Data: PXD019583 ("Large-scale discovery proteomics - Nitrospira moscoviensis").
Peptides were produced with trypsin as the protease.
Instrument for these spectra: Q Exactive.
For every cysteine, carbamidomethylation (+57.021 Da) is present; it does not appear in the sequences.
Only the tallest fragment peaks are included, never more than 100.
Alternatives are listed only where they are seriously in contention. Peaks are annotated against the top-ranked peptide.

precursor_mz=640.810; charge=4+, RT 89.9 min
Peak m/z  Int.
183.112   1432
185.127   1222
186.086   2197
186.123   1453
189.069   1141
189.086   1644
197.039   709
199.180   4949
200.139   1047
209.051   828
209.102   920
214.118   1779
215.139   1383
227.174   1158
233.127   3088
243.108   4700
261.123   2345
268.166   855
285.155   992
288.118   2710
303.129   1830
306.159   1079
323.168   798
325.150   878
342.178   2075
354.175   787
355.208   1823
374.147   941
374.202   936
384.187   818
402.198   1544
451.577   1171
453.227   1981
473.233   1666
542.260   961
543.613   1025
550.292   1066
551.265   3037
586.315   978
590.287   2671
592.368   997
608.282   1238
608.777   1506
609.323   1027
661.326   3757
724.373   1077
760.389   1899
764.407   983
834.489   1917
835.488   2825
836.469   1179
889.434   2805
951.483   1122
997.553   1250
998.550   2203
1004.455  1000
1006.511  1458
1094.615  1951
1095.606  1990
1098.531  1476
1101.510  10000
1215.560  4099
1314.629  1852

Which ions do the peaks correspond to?
y(2)+ at 306.16, y(3)+ at 453.23, y(4)+ at 590.29, y(5)+ at 661.33, y(7)+ at 889.43, y(8)+ at 1004.46, y(9)+ at 1101.51, y(9)++ at 551.27, y(10)+ at 1215.56, y(10)++ at 608.28, y(11)+ at 1314.63, b(2)+ at 189.09, b(3)+ at 303.13, b(4)+ at 402.20, b(5)+ at 473.23, b(6)+ at 586.32, b(8)+ at 760.39, y(9)-H2O++ at 542.26, b(4)-H2O+ at 384.19, a(4)+ at 374.20, int GGQ at 243.11, int NVA at 285.16, int QVN at 342.18, int MGGQ at 374.15

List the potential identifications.
STNVALSSIMGGQVNPDEVAHFMR
Conf.: secure

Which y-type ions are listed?
y2, y3, y4, y5, y7, y8, y9, y10 and y11.

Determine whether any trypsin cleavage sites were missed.
No, none.

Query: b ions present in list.
b2, b3, b4, b5, b6 and b8.